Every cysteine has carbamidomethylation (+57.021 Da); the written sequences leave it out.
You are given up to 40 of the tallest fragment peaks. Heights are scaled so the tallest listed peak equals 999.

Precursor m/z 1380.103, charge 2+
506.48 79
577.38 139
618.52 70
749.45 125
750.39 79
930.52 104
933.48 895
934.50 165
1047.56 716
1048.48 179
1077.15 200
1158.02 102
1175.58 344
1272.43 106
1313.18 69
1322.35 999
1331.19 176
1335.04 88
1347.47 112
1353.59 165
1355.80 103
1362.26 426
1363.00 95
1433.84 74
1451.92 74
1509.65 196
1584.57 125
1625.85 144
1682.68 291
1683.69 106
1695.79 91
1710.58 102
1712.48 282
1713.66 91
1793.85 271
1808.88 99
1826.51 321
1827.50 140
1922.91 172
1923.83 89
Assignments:
  506.48 y4
  749.45 y7
  933.48 y9
  1047.56 y10
  1175.58 y11
  1625.85 y15
  1682.68 y16
  1826.51 b17
  1353.59 y13-18
  1793.85 y17-18
  1922.91 y18-18
  930.52 b9-18
  1695.79 b16-17
  1808.88 b17-18
  577.38 y5 or a6
  1584.57 b15 or y16-98
  1331.19 precursor-98^2+
  934.50 y9 isotope
  1048.48 y10 isotope
  1683.69 y16 isotope
  1827.50 b17 isotope
Hits: {"SDAALFTLEEGSS(ph)PVQNPSTAAEDSR": "likely, 75%", "SDAALFTLEEGS(ph)SPVQNPSTAAEDSR": "unlikely, 15%"}
Too few site-determining ions to place the modification firmly.
Observed mass: 2758.191 Da

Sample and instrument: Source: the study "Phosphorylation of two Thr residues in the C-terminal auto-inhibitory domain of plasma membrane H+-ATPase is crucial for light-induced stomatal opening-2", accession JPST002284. The sample derives from Arabidopsis thaliana. The sample: material: guard cell protoplasts; extract: phosphopeptide enrichment (HAMMOC titania). The proteins underwent trypsin digestion. Data acquired on LTQ Orbitrap. Low-resolution MS/MS; allow 0.5 m/z on fragment masses.